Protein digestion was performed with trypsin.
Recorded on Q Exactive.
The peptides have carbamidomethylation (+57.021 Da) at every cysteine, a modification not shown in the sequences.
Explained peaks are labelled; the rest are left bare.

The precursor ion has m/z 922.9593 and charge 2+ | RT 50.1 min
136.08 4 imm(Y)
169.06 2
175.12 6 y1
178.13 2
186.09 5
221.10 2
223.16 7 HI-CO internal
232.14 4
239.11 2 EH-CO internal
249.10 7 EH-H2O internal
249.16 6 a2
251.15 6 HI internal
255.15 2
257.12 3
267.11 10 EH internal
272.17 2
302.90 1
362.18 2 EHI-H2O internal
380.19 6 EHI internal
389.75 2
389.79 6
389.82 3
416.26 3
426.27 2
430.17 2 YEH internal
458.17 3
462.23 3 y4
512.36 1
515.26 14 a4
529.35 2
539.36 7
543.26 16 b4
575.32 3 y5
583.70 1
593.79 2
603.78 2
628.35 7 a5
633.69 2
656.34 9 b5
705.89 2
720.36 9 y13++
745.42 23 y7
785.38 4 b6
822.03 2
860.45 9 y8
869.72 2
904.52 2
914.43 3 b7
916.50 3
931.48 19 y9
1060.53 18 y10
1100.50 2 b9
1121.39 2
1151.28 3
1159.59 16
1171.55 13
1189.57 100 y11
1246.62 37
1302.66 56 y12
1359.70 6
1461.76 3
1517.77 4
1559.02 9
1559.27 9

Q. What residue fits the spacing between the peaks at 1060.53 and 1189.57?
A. The spacing comes out at 129.04. That corresponds to glutamate (E), residue mass 129.04.

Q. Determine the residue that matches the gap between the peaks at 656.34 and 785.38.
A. The peaks are 129.04 apart, matching glutamate (E) with residue mass 129.04.

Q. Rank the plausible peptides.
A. LYEHIEEADAVLTGER (99%)